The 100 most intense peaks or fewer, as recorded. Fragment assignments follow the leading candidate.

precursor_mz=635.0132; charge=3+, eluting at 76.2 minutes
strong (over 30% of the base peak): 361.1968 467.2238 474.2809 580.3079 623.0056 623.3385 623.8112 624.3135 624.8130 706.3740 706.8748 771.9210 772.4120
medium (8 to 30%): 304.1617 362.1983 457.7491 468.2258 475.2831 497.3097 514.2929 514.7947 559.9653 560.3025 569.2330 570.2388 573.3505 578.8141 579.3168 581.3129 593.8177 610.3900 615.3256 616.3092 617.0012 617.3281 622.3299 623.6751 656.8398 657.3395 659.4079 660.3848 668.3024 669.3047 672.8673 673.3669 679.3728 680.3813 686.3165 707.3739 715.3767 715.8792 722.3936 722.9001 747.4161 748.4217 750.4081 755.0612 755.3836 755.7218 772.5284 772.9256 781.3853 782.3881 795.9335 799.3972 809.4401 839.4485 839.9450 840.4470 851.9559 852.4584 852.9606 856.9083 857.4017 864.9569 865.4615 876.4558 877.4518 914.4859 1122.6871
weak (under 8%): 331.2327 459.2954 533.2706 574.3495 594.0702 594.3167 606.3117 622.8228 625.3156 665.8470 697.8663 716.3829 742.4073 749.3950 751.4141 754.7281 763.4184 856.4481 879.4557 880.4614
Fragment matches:
361.1968	y2 +WR
474.2809	y3 +L
573.3505	y4 +V
660.3848	y5 +S
747.4161	y6 +S
876.4558	y7 +E
851.9559	y15^2+
914.4859	b9
457.7491	b9^2+
514.2929	b10^2+ +L
578.8141	b11^2+ +E
622.3299	b12^2+ +S
665.8470	b13^2+ +S
715.3767	b14^2+ +V
771.9210	b15^2+ +L
864.9569	b16^2+ +W
656.8398	b13-18^2+
706.3740	b14-18^2+
763.4184	b15-17^2+
856.4481	b16-17^2+
362.1983	y2 M+1
475.2831	y3 M+1
514.7947	b10^2+ M+1
574.3495	y4 M+1
579.3168	b11^2+ M+1
657.3395	b13-18^2+ M+1
706.8748	b14-18^2+ M+1
707.3739	b14-18^2+ M+2
715.8792	b14^2+ M+1
716.3829	b14^2+ M+2
748.4217	y6 M+1
852.4584	y15^2+ M+1
852.9606	y15^2+ M+2
865.4615	b16^2+ M+1
877.4518	y7 M+1
ID: VTSVDKANVLESSVLWR
Probability correct: 0.99
Modifications: none | Chemical formula: C84H139N23O27 | Calculated monoisotopic mass: 1902.0211 Da | Intensity explained: 38% | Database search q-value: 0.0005 | Neutral mass: 1902.018 Da | Order taken from the database: V1-T2, S3-V9

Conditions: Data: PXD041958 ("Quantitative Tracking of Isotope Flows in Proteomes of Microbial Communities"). The study develops a proteomic stable isotope probing method that identifies and quantifies 15N incorporation into thousands of proteins from microbial community samples. It was validated with acid mine drainage biofilm standards of known 15N enrichment and then used to follow 15N flow from established into regrowing biofilms over time. These runs are repeat injections of one dynamic SIP sample at the first time point. Recorded for this sample: organism: acid mine drainage microbial community; material: biofilm; time: time point 0; setting: laboratory bioreactor, 40 °C, aerobic. Digestion protease: trypsin. Fragmentation by CID; spectra measured on LTQ Orbitrap Velos.